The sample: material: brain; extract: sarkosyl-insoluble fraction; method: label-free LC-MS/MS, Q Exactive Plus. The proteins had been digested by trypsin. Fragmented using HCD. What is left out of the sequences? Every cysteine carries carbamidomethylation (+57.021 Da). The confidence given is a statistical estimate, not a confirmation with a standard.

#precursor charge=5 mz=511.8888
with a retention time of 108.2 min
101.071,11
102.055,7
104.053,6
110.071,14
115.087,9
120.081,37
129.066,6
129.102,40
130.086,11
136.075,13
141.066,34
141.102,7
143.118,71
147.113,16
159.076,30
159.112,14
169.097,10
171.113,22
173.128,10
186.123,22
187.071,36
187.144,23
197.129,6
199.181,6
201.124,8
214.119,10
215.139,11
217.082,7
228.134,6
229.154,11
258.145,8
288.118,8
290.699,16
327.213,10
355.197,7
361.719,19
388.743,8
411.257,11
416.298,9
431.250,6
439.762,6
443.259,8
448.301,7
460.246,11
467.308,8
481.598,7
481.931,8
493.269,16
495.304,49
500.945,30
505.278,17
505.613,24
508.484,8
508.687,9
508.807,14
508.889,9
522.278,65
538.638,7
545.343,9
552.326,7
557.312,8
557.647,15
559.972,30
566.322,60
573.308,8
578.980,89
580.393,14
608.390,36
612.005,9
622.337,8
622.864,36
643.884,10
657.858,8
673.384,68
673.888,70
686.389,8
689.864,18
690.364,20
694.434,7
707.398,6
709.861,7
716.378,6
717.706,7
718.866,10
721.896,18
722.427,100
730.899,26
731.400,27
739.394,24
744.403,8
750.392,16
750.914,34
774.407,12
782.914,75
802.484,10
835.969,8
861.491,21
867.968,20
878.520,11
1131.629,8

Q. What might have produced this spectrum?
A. GIRPAINVGLSVSRVGSAAQTRAM[Oxidation]K, 99%

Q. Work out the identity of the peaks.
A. 101.07 -> imm(Q), 104.05 -> imm(M), 129.10 -> y1-H2O, 130.09 -> y1-NH3, 141.07 -> internal-SA-H2O, 141.10 -> internal-PA-CO, 143.12 -> a2, 147.11 -> y1, 159.08 -> internal-SA, 169.10 -> internal-PA, 171.11 -> b2, 173.13 -> internal-LS-CO, 186.12 -> internal-NV-CO, 201.12 -> internal-LS, 214.12 -> internal-NV, 228.13 -> internal-IN, 258.15 -> internal-GLS, 327.21 -> b3, 361.72 -> b7²⁺, 411.26 -> b8²⁺, 431.25 -> b9-NH3²⁺, 439.76 -> b9²⁺, 460.25 -> y13³⁺, 467.31 -> a5, 493.27 -> y14³⁺, 495.30 -> b5, 508.48 -> p-NH3⁵⁺, 508.69 -> p-NH3⁵⁺ isotope, 508.89 -> p-NH3⁵⁺ 2nd isotope, 522.28 -> y15³⁺, 559.97 -> y16³⁺, 578.98 -> y17³⁺, 580.39 -> a6, 608.39 -> b6, 612.01 -> y18³⁺, 622.34 -> y5, 686.39 -> y6-CH4SO, 689.86 -> y13²⁺, 690.36 -> y13²⁺ isotope, 694.43 -> a7, 707.40 -> y14-CH4SO²⁺, 722.43 -> b7, 739.39 -> y14²⁺, 750.39 -> y6, 750.91 -> y15-CH4SO²⁺, 774.41 -> y15-NH3²⁺, 782.91 -> y15²⁺, 835.97 -> y17-CH4SO²⁺, 861.49 -> b9-NH3, 867.97 -> y17²⁺, 878.52 -> b9, 1131.63 -> b23²⁺